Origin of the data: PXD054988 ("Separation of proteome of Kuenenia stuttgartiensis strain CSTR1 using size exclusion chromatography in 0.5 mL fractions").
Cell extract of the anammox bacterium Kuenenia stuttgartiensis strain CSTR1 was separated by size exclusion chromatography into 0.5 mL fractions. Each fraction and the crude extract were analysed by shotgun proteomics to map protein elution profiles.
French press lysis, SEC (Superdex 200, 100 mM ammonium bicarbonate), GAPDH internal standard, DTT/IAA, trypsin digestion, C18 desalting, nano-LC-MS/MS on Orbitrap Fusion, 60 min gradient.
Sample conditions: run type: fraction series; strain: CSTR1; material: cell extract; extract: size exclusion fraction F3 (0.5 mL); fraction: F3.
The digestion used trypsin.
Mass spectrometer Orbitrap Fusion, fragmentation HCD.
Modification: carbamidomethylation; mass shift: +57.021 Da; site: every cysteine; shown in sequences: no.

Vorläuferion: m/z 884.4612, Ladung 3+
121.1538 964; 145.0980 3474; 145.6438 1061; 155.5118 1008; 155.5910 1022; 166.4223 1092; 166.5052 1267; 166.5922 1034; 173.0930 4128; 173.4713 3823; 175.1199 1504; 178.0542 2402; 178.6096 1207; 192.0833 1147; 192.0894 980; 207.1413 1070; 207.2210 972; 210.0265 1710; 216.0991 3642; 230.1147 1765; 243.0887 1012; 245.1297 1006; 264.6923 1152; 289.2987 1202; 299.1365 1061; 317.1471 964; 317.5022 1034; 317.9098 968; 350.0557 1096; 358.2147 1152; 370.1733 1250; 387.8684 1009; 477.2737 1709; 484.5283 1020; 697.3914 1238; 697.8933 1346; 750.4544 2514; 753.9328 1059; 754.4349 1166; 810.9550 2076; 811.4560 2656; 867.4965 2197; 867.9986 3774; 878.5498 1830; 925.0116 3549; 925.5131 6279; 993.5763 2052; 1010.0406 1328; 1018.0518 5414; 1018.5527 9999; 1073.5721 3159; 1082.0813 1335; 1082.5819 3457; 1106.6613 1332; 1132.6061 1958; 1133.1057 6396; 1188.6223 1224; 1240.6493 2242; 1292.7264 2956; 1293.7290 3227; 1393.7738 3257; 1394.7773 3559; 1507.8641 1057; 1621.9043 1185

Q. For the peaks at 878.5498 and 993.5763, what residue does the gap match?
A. The gap equals 115.0265 and corresponds to aspartate (D), which has a residue mass of 115.0269.

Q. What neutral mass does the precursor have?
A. Taking the proton mass 1.00728 off the m/z and then multiplying by 3 gives 2650.362 Da.

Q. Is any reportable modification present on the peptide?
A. No, nothing to report.

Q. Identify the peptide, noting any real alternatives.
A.
* TASQTQWDLNLTGELDKTFTLLR (confidence 0.99)

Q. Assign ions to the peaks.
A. 1018.55 y(17)(2+) M+1, 925.51 y(16)(2+) M+1, 1018.05 y(17)(2+), 173.09 b(2), 868.00 y(15)(2+) M+1, 1394.78 y(12) M+1, 925.01 y(16)(2+), 145.10 a(2), 1393.77 y(12), 1293.73 y(11) M+1, 1073.57 y(18)-17(2+), 1292.73 y(11), 811.46 y(14)(2+) M+1, 750.45 y(6), 867.50 y(15)(2+), 810.96 y(14)(2+), 993.58 y(8), 1132.61 y(19)(2+), 878.55 y(7), 175.12 y(1), 697.89 y(12)(2+) M+1, 1082.08 y(18)(2+), 1106.66 y(9), 370.17 b(4)-18, 697.39 y(12)(2+), 754.43 y(13)(2+) M+1, 299.14 internal SQT-18, 753.93 y(13)(2+), 317.15 internal SQT

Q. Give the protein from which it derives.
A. Exonuclease SbcC (KsCSTR_07100, Q1PZM2, Kuenenia stuttgartiensis), residues 219 to 241.

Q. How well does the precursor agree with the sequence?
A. theoretical_mz=884.4607; error=+0.6 ppm.